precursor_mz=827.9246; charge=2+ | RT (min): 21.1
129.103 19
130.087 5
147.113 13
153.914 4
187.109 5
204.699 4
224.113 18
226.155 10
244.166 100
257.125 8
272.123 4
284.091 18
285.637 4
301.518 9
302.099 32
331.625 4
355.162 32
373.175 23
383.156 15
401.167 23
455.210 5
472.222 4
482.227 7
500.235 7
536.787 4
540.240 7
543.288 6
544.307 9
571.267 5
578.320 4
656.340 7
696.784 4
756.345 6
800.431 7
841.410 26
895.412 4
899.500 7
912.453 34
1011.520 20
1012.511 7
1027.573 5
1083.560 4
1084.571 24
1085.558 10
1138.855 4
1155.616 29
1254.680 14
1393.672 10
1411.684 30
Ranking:
1) EGDVVAGQVQQGKDPK	secure, 99%
Mods: none
Formula: C69H115N21O26
Error: +1.5 ppm
Intensity explained: 65%
Precursor neutral mass: 1653.835 Da
Order taken from the database: E1-D3, G12-D14
Marked peaks: 147.113 y1 +K, 244.166 y2 +P, 544.307 y5 +GKD, 800.431 y7 +QQ, 899.500 y8 +V, 1027.573 y9 +Q, 1084.571 y10 +G, 1155.616 y11 +A, 578.320 y11²⁺, 1254.680 y12 +V, 302.099 b3 +EGD, 401.167 b4 +V, 500.235 b5 +V, 571.267 b6 +A, 756.345 b8 +GQ, 1411.684 b14, 129.103 y1-H2O, 130.087 y1-NH3, 226.155 y2-H2O, 284.091 b3-H2O, 383.156 b4-H2O, 482.227 b5-H2O, 1393.672 b14-H2O, 373.175 a4, 257.125 internal-QQ, 272.123 internal-GDV

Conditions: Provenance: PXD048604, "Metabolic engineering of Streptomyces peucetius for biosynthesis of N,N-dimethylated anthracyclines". Taxonomy: Streptomyces peucetius subsp. caesius. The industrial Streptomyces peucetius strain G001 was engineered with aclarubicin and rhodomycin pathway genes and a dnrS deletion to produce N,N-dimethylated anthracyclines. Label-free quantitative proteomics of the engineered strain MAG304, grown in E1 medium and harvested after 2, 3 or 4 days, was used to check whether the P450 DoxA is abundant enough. Proteolysis: trypsin. Instrument = Q Exactive HF; fragmentation = HCD.